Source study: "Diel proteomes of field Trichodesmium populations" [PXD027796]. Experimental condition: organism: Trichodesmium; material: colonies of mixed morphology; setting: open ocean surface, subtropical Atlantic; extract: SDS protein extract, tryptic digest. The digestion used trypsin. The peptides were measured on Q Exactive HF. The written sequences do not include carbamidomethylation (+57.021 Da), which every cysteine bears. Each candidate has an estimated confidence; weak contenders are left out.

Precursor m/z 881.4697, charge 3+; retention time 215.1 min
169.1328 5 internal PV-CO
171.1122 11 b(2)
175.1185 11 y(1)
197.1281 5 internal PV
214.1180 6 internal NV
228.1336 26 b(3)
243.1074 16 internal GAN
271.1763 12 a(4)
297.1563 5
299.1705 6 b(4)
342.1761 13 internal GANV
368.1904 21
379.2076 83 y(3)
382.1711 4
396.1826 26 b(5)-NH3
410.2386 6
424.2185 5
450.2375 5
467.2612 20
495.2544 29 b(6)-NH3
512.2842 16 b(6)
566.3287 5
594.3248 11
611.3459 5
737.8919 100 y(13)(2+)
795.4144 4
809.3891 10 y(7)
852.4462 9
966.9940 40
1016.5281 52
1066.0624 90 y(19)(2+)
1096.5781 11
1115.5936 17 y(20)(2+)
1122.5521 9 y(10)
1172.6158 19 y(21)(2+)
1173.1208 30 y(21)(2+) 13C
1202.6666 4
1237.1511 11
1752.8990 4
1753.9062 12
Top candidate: GLGANVIVTEVDPVRAIEAIMDGFR
ID confidence: moderate, 70%
Competing matches: GLGANVVITEVDPVRAIEAIMDGFR - very weak, 20%
The peaks leave doubt about the order of one residue pair.
Precursor neutral mass: 2641.387 Da